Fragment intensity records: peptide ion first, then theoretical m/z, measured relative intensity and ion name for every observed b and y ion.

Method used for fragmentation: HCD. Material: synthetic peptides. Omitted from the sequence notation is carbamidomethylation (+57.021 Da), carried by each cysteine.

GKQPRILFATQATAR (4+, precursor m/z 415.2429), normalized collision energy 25
174.106 | 400 [y3++]
175.119 | 1000 [y1]
186.124 | 800 [b2]
209.624 | 300 [y4++]
246.156 | 1300 [y2]
273.653 | 300 [y5++]
314.182 | 500 [b3]
324.177 | 300 [y6++]
347.204 | 5298 [y3]
371.557 | 800 [b10+++]
397.256 | 1500 [b7++]
411.235 | 1300 [b4]
414.244 | 200 [b11+++]
418.241 | 10000 [y4]
437.923 | 100 [b12+++]
470.790 | 4700 [b8++]
506.309 | 6802 [b9++]
546.299 | 2700 [y5]
556.832 | 2800 [b10++]
620.862 | 1100 [b11++]
647.347 | 200 [y6]
656.380 | 300 [b12++]
793.504 | 300 [b7]
940.573 | 200 [b8]
1011.610 | 300 [b9]

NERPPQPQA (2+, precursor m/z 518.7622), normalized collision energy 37
218.114 | 1000 [y2]
244.093 | 500 [b2]
249.127 | 100 [b4++]
297.653 | 200 [b5++]
315.166 | 4700 [y3]
361.683 | 600 [b6++]
400.194 | 2800 [b3]
410.209 | 300 [b7++]
497.247 | 400 [b4]
594.299 | 300 [b5]
637.330 | 600 [y6]
722.358 | 10000 [b6]
793.432 | 1000 [y7]
922.474 | 200 [y8]

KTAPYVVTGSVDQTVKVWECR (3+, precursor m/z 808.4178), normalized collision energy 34
175.119 | 10000 [y1]
230.150 | 968 [b2]
301.187 | 3871 [b3]
335.150 | 6129 [y2]
439.221 | 968 [y6++]
459.258 | 2904 [b9++]
464.192 | 3225 [y3]
561.303 | 968 [b5]
603.308 | 968 [y9++]
650.271 | 9679 [y4]
660.372 | 2257 [b6]
660.822 | 968 [y10++]
710.356 | 645 [y11++]
749.340 | 9679 [y5]
753.872 | 1290 [y12++]
759.440 | 1612 [b7]
782.383 | 2904 [y13++]
832.907 | 4839 [y14++]
877.435 | 9679 [y6]
882.441 | 5161 [y15++]
931.975 | 2904 [y16++]
976.503 | 4193 [y7]
1062.033 | 2257 [y18++]
1077.551 | 3225 [y8]
1097.552 | 1290 [y19++]
1103.609 | 1290 [b11]
1205.609 | 1936 [y9]
1218.636 | 968 [b12]
1320.636 | 2257 [y10]

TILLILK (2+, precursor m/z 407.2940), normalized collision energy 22
147.113 | 200 [y1]
215.139 | 2800 [b2]
260.197 | 400 [y2]
328.223 | 300 [b3]
356.770 | 200 [y6++]
373.281 | 400 [y3]
486.365 | 900 [y4]
599.449 | 10000 [y5]
712.533 | 500 [y6]